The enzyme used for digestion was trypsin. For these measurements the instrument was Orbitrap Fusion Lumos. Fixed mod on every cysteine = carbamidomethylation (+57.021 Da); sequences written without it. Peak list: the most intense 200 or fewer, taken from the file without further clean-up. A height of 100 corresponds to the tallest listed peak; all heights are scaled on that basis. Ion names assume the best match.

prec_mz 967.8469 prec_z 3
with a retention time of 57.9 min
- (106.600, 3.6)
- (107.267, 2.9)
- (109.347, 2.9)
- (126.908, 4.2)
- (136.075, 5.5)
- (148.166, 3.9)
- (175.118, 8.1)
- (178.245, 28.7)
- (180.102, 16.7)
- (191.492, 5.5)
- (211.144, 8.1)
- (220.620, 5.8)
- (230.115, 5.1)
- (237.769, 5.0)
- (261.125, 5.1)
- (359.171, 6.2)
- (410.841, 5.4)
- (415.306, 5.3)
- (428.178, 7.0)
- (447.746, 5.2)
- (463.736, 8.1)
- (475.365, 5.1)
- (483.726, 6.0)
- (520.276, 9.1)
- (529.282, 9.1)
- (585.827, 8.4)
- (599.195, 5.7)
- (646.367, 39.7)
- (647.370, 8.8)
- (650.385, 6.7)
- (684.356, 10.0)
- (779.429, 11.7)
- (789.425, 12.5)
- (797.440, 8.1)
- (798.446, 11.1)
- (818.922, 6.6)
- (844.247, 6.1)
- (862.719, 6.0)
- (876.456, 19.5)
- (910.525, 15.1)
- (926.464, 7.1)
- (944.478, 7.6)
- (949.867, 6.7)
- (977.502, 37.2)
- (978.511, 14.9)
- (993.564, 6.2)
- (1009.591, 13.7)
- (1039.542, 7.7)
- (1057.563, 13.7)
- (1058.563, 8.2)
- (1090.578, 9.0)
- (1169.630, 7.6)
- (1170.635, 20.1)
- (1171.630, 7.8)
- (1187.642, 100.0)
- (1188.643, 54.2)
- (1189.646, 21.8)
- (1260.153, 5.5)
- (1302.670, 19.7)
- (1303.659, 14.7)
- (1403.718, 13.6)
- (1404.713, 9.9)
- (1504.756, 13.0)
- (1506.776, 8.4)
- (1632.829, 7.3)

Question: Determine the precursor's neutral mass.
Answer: 2900.519 Da, obtained as 3 × (m/z − 1.00728).

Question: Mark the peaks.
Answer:
y1: 175.12
internal-PL: 211.14
internal-QT: 230.12
b2: 261.13
internal-PFN: 359.17
b8-H2O(2+): 463.74
b9-H2O(2+): 520.28
b9(2+): 529.28
b10(2+): 585.83
y5: 646.37
y5 M+1: 647.37
internal-PKDELT: 684.36
b7-CH4SO: 779.43
y6: 789.43
y7: 876.46
b8-H2O: 926.46
b8: 944.48
y8: 977.50
y8 M+1: 978.51
b9-CH4SO: 993.56
b9-H2O: 1039.54
b9: 1057.56
b9 M+1: 1058.56
y9: 1090.58
y10-H2O: 1169.63
b10: 1170.64
b10 M+1: 1171.63
y10: 1187.64
y10 M+1: 1188.64
y10 M+2: 1189.65
y11: 1302.67
y12: 1403.72
y12 M+1: 1404.71
y13: 1504.76
y14: 1632.83

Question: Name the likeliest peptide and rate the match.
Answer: IM[Oxidation]PKDELTILVQTTDPLTSE[Methyl]PFNLR
How sure: 90%